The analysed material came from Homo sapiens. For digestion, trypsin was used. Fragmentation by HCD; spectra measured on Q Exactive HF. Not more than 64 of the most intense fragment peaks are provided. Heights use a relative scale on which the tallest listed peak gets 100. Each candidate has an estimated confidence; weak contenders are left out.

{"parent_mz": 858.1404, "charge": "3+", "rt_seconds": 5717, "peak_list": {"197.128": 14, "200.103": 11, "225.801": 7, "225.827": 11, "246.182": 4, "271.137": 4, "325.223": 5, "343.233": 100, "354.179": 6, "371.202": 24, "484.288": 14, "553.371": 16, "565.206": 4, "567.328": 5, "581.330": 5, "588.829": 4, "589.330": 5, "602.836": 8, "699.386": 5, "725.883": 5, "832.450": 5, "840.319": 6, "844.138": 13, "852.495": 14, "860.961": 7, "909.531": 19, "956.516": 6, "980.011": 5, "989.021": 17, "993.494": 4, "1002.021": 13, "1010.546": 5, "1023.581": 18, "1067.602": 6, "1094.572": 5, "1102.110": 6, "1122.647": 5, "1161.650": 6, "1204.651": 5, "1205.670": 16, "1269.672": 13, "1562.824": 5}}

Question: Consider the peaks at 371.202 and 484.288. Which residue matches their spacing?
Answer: With a residue mass of 113.084, leucine or isoleucine (L/I) matches the gap of 113.086.

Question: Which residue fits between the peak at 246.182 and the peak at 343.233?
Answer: Gap 97.051: proline (P), residue mass 97.053.

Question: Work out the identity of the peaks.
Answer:
246.182 → y2
343.233 → y3
553.371 → y5
909.531 → y9
1023.581 → y10
1122.647 → y11
1269.672 → y12
1562.824 → y15
200.103 → b2
371.202 → b3
484.288 → b4
1067.602 → b9
1204.651 → b10
602.836 → b10²⁺
725.883 → b12²⁺
832.450 → b14²⁺
860.961 → b15²⁺
325.223 → y3-H2O
980.011 → y18-NH3²⁺
354.179 → b3-NH3
1002.021 → b18-NH3²⁺
197.128 → PV internal
271.137 → VNG internal

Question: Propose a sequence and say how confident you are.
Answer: AQK(carb)LLHYLGHVM(ox)VNGPTTPIPVK (prob. 0.90)

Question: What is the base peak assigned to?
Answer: The peak at m/z 343.233 comes from y3, that is, the last 3 residues (PVK), charge 1+.